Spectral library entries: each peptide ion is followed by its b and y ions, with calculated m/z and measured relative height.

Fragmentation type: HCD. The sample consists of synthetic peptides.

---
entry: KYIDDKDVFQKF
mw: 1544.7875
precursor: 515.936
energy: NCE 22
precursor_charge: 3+
peaks:
- [166.086, 234, "y1"]
- [285.158, 11, "y4^2+"]
- [292.166, 44, "b2"]
- [294.181, 117, "y2"]
- [334.692, 11, "y5^2+"]
- [382.203, 33, "b6^2+"]
- [392.205, 16, "y6^2+"]
- [405.250, 50, "b3"]
- [422.240, 49, "y3"]
- [439.716, 194, "b7^2+"]
- [456.253, 105, "y7^2+"]
- [489.251, 197, "b8^2+"]
- [513.766, 1000, "y8^2+"]
- [520.277, 464, "b4"]
- [562.785, 94, "b9^2+"]
- [569.308, 253, "y4"]
- [571.280, 89, "y9^2+"]
- [626.814, 133, "b10^2+"]
- [627.822, 324, "y10^2+"]
- [635.304, 108, "b5"]
- [668.377, 106, "y5"]
- [690.862, 306, "b11^2+"]
- [709.354, 769, "y11^2+"]
- [763.398, 57, "b6"]
- [783.404, 133, "y6"]
- [878.425, 20, "b7"]
- [911.499, 6, "y7"]
- [977.494, 16, "b8"]
- [1141.552, 18, "y9"]
- [1252.621, 18, "b10"]

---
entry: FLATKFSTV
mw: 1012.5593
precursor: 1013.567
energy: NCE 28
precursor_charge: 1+
peaks:
- [219.134, 15, "y2"]
- [261.160, 255, "b2"]
- [332.197, 237, "b3"]
- [433.245, 399, "b4"]
- [453.234, 20, "y4"]
- [561.340, 338, "b5"]
- [581.329, 373, "y5"]
- [682.377, 308, "y6"]
- [708.408, 1000, "b6"]
- [753.414, 212, "y7"]
- [795.440, 439, "b7"]
- [866.498, 21, "y8"]
- [896.488, 301, "b8"]

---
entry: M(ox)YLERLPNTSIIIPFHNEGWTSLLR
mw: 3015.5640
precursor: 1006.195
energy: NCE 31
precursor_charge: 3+
peaks:
- [175.119, 96, "y1"]
- [288.203, 30, "y2"]
- [311.106, 44, "b2"]
- [424.190, 71, "b3"]
- [488.319, 28, "y4"]
- [517.260, 43, "b8^2+"]
- [553.233, 23, "b4"]
- [567.784, 110, "b9^2+"]
- [589.367, 55, "y5"]
- [606.810, 301, "y10^2+"]
- [611.300, 227, "b10^2+"]
- [667.842, 113, "b11^2+"]
- [680.344, 62, "y11^2+"]
- [709.334, 24, "b5"]
- [724.384, 56, "b12^2+"]
- [728.870, 545, "y12^2+"]
- [775.446, 29, "y6"]
- [785.412, 107, "y13^2+"]
- [822.418, 85, "b6"]
- [832.468, 175, "y7"]
- [961.510, 151, "y8"]
- [1033.514, 30, "b8"]
- [1075.553, 300, "y9"]
- [1212.612, 148, "y10"]
- [1214.609, 26, "b20^2+"]
- [1221.593, 94, "b10"]
- [1334.677, 179, "b11"]
- [1359.680, 89, "y11"]
- [1447.761, 102, "b12"]
- [1456.733, 1000, "y12"]
- [1560.845, 130, "b13"]
- [1569.817, 98, "y13"]
- [1682.901, 21, "y14"]
- [1804.967, 28, "b15"]

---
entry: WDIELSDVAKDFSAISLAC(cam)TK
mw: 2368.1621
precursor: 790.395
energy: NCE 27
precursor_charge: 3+
peaks:
- [147.113, 172, "y1"]
- [248.160, 74, "y2"]
- [302.114, 733, "b2"]
- [396.718, 74, "y7^2+"]
- [408.191, 200, "y3"]
- [415.198, 185, "b3"]
- [479.228, 296, "y4"]
- [544.240, 234, "b4"]
- [592.312, 292, "y5"]
- [657.324, 85, "b5"]
- [670.848, 73, "y12^2+"]
- [679.344, 1000, "y6"]
- [706.366, 141, "y13^2+"]
- [755.900, 148, "y14^2+"]
- [792.428, 438, "y7"]
- [813.414, 206, "y15^2+"]
- [856.930, 652, "y16^2+"]
- [863.466, 309, "y8"]
- [913.472, 565, "y17^2+"]
- [950.498, 473, "y9"]
- [977.993, 969, "y18^2+"]
- [1029.489, 111, "b9"]
- [1034.535, 869, "y19^2+"]
- [1092.049, 569, "y20^2+"]
- [1097.566, 138, "y10"]
- [1212.593, 145, "y11"]
- [1577.748, 86, "b14"]

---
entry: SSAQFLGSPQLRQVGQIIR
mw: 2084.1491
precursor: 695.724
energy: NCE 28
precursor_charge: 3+
peaks:
- [175.071, 45, "b2"]
- [175.119, 28, "y1"]
- [246.108, 20, "b3"]
- [374.167, 86, "b4"]
- [485.301, 4, "y8^2+"]
- [521.235, 58, "b5"]
- [541.843, 6, "y9^2+"]
- [586.367, 19, "y5"]
- [634.320, 34, "b6"]
- [654.399, 163, "y11^2+"]
- [691.341, 5, "b7"]
- [697.915, 147, "y12^2+"]
- [726.426, 1000, "y13^2+"]
- [782.968, 624, "y14^2+"]
- [813.494, 5, "y7"]
- [856.502, 739, "y15^2+"]
- [920.531, 151, "y16^2+"]
- [956.050, 56, "y17^2+"]

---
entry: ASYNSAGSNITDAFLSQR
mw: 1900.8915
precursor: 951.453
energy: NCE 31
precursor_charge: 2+
peaks:
- [159.076, 41, "b2"]
- [175.119, 164, "y1"]
- [303.178, 113, "y2"]
- [322.140, 34, "b3"]
- [390.210, 507, "y3"]
- [436.183, 97, "b4"]
- [503.294, 374, "y4"]
- [523.215, 117, "b5"]
- [594.252, 50, "b6"]
- [650.362, 286, "y5"]
- [721.399, 581, "y6"]
- [738.305, 28, "b8"]
- [836.426, 329, "y7"]
- [852.348, 27, "b9"]
- [872.418, 11, "y16^2+"]
- [937.474, 1000, "y8"]
- [965.432, 71, "b10"]
- [1050.558, 300, "y9"]
- [1164.601, 362, "y10"]
- [1251.633, 306, "y11"]
- [1308.654, 959, "y12"]
- [1379.691, 405, "y13"]
- [1466.723, 234, "y14"]
- [1580.766, 55, "y15"]

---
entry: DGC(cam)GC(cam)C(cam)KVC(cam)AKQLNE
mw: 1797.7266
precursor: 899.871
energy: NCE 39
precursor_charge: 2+
peaks:
- [148.060, 256, "y1"]
- [173.056, 331, "b2"]
- [262.103, 533, "y2"]
- [333.086, 1000, "b3"]
- [375.187, 84, "y3"]
- [390.108, 427, "b4"]
- [503.246, 88, "y4"]
- [550.138, 464, "b5"]
- [631.341, 163, "y5"]
- [710.169, 217, "b6"]
- [712.781, 326, "b12^2+"]
- [838.264, 317, "b7"]
- [862.409, 98, "y7"]
- [937.332, 868, "b8"]
- [1097.363, 304, "b9"]
- [1168.400, 248, "b10"]
- [1296.495, 146, "b11"]

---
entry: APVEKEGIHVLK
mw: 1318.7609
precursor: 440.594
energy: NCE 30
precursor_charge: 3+
peaks:
- [147.113, 554, "y1"]
- [169.097, 395, "b2"]
- [248.666, 191, "y4^2+"]
- [260.197, 386, "y2"]
- [268.166, 56, "b3"]
- [305.208, 20, "y5^2+"]
- [333.719, 80, "y6^2+"]
- [359.265, 195, "y3"]
- [397.208, 124, "b4"]
- [398.240, 26, "y7^2+"]
- [462.287, 433, "y8^2+"]
- [496.324, 324, "y4"]
- [526.809, 564, "y9^2+"]
- [530.793, 57, "b10^2+"]
- [576.343, 1000, "y10^2+"]
- [587.335, 31, "b11^2+"]
- [609.408, 40, "y5"]
- [624.869, 605, "y11^2+"]
- [654.346, 10, "b6"]
- [666.430, 311, "y6"]
- [711.367, 24, "b7"]
- [795.472, 369, "y7"]
- [824.451, 20, "b8"]
- [923.567, 226, "y8"]
- [1052.610, 127, "y9"]
- [1151.678, 9, "y10"]

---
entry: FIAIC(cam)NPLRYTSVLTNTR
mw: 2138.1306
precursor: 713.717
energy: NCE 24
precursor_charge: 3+
peaks:
- [175.119, 19, "y1"]
- [261.160, 242, "b2"]
- [332.197, 158, "b3"]
- [390.210, 38, "y3"]
- [445.281, 27, "b4"]
- [491.257, 100, "y4"]
- [543.300, 33, "b9^2+"]
- [604.341, 103, "y5"]
- [605.831, 21, "y10^2+"]
- [624.832, 17, "b10^2+"]
- [662.373, 13, "y11^2+"]
- [675.355, 52, "b11^2+"]
- [703.410, 55, "y6"]
- [710.899, 98, "y12^2+"]
- [718.871, 12, "b12^2+"]
- [719.354, 18, "b6"]
- [767.920, 94, "y13^2+"]
- [768.406, 89, "b13^2+"]
- [790.442, 110, "y7"]
- [816.407, 21, "b7"]
- [824.948, 12, "b14^2+"]
- [847.936, 292, "y14^2+"]
- [891.489, 22, "y8"]
- [904.478, 200, "y15^2+"]
- [939.996, 1000, "y16^2+"]
- [996.538, 33, "y17^2+"]
- [1054.553, 17, "y9"]

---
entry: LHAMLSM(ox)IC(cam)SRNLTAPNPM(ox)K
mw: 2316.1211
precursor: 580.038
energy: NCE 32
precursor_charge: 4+
peaks:
- [147.113, 237, "y1"]
- [251.150, 686, "b2"]
- [294.148, 37, "y2"]
- [301.652, 691, "y5^2+"]
- [322.187, 328, "b3"]
- [337.171, 40, "y6^2+"]
- [391.201, 1000, "y3"]
- [400.693, 50, "b7^2+"]
- [453.228, 333, "b4"]
- [505.244, 186, "y4"]
- [515.256, 117, "b13^3+"]
- [566.312, 347, "b5"]
- [579.308, 45, "y10^2+"]
- [602.297, 874, "y5"]
- [622.824, 151, "y11^2+"]
- [653.344, 179, "b6"]
- [673.334, 316, "y6"]
- [675.334, 52, "b18^3+"]
- [702.840, 404, "y12^2+"]
- [715.839, 423, "b12^2+"]
- [759.382, 354, "y13^2+"]
- [772.381, 215, "b13^2+"]
- [774.381, 178, "y7"]
- [800.379, 402, "b7"]
- [822.905, 63, "b14^2+"]
- [858.423, 63, "b15^2+"]
- [913.463, 49, "b8"]

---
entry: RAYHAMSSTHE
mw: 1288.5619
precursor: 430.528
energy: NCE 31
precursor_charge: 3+
peaks:
- [148.060, 545, "y1"]
- [228.146, 19, "b2"]
- [264.638, 1000, "b4^2+"]
- [285.119, 350, "y2"]
- [300.156, 530, "b5^2+"]
- [365.676, 108, "b6^2+"]
- [386.167, 70, "y3"]
- [391.209, 500, "b3"]
- [409.192, 155, "b7^2+"]
- [450.187, 24, "y8^2+"]
- [452.708, 49, "b8^2+"]
- [473.199, 75, "y4"]
- [503.232, 29, "b9^2+"]
- [528.268, 371, "b4"]
- [560.231, 316, "y5"]
- [599.305, 129, "b5"]
- [691.272, 245, "y6"]
- [730.345, 16, "b6"]
- [762.309, 133, "y7"]
- [1005.457, 19, "b9"]